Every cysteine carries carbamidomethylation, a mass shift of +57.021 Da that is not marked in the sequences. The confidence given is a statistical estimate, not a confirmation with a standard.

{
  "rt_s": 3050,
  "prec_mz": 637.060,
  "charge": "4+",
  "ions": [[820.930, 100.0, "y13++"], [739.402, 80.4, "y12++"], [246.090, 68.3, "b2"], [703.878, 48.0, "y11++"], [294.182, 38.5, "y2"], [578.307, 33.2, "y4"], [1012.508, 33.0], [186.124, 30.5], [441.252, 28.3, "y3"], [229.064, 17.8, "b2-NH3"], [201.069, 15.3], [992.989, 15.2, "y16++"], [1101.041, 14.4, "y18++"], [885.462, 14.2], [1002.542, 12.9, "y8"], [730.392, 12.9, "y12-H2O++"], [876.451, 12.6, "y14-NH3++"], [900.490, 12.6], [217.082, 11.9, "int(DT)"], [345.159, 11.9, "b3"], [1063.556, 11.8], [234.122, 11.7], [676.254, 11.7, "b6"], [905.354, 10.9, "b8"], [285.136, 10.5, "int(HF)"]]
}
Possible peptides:
1. MNVDTDTQYAFTRPIVDHFFK (prob. 99%)
PTMs: none
Molecular formula: C116H169N29O34S
Calculated monoisotopic mass: 2544.2107 Da
Intensity explained: 81%
From protein: Fructose-bisphosphate aldolase (RAM_46720, A0A9R0P7S0)
Protein's organism: Amycolatopsis mediterranei
Residues the ladder does not order: M1-N2, D4-T5, T7-Q8, F11-R13, P14-D17, F20-K21

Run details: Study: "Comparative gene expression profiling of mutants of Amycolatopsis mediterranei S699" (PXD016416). The analysed material came from Amycolatopsis mediterranei S699. Sample details: material: cells. The digest was prepared with trypsin. These spectra were measured on Q Exactive.